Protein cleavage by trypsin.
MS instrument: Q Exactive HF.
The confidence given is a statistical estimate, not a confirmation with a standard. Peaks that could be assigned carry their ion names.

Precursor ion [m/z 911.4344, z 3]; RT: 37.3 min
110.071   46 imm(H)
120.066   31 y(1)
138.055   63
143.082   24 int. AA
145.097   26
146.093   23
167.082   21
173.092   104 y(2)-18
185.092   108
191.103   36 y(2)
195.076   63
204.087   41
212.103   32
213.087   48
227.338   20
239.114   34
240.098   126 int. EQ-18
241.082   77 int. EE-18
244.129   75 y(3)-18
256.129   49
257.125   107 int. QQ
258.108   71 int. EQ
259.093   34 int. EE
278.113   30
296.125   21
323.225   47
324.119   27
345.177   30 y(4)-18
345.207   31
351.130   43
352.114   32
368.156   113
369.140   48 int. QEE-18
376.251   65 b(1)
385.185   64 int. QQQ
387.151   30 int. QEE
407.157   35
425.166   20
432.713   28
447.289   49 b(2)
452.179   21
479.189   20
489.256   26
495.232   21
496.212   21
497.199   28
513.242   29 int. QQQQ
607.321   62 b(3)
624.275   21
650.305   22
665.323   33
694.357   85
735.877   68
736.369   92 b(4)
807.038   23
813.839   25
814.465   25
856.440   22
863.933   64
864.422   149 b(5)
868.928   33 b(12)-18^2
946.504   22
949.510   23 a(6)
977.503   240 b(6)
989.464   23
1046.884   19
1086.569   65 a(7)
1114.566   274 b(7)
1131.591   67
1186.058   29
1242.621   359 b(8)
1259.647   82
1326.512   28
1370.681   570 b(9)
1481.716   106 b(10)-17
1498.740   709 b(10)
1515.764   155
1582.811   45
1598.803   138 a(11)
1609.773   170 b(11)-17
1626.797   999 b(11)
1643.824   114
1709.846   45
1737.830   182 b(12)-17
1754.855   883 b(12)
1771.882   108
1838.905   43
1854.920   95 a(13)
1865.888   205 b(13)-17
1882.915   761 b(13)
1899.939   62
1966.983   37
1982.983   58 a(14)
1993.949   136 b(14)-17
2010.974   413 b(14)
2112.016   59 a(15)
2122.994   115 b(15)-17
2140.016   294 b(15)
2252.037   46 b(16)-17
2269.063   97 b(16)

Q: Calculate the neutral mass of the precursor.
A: Using (m/z − 1.00728) × 3, the mass is 2731.281 Da.

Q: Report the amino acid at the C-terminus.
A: Threonine, T.

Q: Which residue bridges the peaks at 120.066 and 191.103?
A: With a residue mass of 71.037, alanine (A) matches the gap of 71.037.

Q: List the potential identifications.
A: [+304.2071]-AAC[+57.0215]EQLHQQQQQQQEETTAAT (very high, 99%)

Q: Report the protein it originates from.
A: RCG49429 (rCG_49429, A6J305), residues 187 to 207 (not unique: other genes encoding it, 1).

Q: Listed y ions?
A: y1 and y2.

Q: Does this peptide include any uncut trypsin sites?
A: No, none.

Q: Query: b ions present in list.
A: b1, b2, b3, b4, b5, b6, b7, b8, b9, b10, b11, b12, b13, b14, b15 and b16.